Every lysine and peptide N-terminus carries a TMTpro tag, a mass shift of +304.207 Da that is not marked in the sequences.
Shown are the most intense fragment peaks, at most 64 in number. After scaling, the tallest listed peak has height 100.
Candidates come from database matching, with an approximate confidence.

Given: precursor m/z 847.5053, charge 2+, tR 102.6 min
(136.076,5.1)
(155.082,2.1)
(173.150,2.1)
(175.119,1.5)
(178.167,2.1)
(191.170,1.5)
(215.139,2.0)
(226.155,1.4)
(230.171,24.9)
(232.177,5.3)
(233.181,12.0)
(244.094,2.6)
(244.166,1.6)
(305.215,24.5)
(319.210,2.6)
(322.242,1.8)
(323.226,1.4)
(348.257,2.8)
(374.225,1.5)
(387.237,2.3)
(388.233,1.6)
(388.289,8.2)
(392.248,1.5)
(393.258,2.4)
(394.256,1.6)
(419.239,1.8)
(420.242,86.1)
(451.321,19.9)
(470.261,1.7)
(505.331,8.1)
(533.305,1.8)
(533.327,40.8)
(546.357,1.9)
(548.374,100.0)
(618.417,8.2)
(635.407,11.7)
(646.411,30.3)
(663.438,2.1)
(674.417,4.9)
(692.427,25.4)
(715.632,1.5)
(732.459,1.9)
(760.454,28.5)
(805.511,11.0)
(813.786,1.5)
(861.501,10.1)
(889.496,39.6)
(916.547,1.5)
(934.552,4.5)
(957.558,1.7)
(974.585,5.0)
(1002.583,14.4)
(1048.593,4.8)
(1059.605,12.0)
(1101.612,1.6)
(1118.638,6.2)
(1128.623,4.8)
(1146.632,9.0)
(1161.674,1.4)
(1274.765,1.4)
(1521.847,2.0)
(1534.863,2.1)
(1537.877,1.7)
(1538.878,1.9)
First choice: DLLNELGSPK
Posterior probability: 0.99
Runners-up: none
Formula: C63[13C]14H130N14[15N]4O23
Mass error: +3.1 ppm
Backbone bonds with an ion: 9 of 9
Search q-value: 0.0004
Observed mass: 1692.996 Da
Residues the ladder does not order: none
Peak labels:
548.374	y2
420.242	b1
533.327	b2
889.496	b5
646.411	b3
760.454	b4
692.427	y4
305.215	whole tag
451.321	y1
1002.583	b6
1059.605	b7
635.407	y3
805.511	y5
861.501	a5
1146.632	b8
618.417	a3
505.331	a2
1118.638	a8
974.585	a6
674.417	y4-H2O
1048.593	y7
1128.623	b8-H2O
934.552	y6
244.094	internal NE
732.459	a4
470.261	internal LLNE
394.256	y5-H2O++
392.248	a1
916.547	y6-H2O
1161.674	y8
1274.765	y9

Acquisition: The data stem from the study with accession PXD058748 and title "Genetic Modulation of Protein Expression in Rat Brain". This one is from Rattus norvegicus. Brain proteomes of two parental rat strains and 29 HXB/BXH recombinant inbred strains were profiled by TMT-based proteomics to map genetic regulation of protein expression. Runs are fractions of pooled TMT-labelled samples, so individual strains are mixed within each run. Conditions of this sample: material: whole brain. The peptides come from proteins digested with trypsin. Peptides were fragmented with HCD and the spectra were recorded on Orbitrap Fusion.